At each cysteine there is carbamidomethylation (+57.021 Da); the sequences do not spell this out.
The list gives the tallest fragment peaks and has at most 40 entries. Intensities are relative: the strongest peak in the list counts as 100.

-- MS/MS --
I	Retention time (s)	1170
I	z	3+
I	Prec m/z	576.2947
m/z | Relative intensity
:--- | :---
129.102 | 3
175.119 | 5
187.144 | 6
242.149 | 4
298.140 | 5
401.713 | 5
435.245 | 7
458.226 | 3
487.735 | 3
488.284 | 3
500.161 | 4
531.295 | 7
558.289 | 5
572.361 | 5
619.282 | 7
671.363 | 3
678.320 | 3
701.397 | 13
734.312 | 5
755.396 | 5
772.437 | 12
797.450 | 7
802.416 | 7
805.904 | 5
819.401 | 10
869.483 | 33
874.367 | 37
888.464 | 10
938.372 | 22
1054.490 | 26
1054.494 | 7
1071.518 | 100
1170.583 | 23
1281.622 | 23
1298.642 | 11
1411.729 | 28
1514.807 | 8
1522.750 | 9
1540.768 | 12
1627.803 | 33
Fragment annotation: 175.119: y1 +R; 572.361: y4 +QRL; 802.416: y6 +DD; 401.713: y6^2+; 487.735: y8^2+ +GD; 1071.518: y9 +P; 1170.583: y10 +V; 1298.642: y11 +Q; 1411.729: y12 +L; 1540.768: y13 +E; 1627.803: y14 +S; 1054.490: y9-NH3; 1281.622: y11-NH3; 1522.750: y13-H2O; 298.140: b3-H2O; 242.149: int LQ; 458.226: int SELQ; 500.161: int PGDDD
Suggested sequence: VSELQVPGDDDQRLR (confidence 99%)
Chemical formula: C71H119N23O27
Error: -1.3 ppm
Matched intensity: 58%
Bond coverage: 10 of 14
Protein match: Bifunctional lysine-specific demethylase and histidyl-hydroxylase (CHLRE_07g356600v5, A0A2K3DLP9)
Organism: Chlamydomonas reinhardtii
Precursor neutral mass: 1725.862 Da
Order not fixed by the main ion series: G8-D9, Q12-L14

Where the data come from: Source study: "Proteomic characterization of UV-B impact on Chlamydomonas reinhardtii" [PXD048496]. organism=Chlamydomonas reinhardtii. Conditions of this sample: material: cells, membrane-enriched pellet; treatment: UV-B; time: 16 h; medium: High Salt Medium. Proteolysis: trypsin. For these measurements the instrument was Q Exactive HF.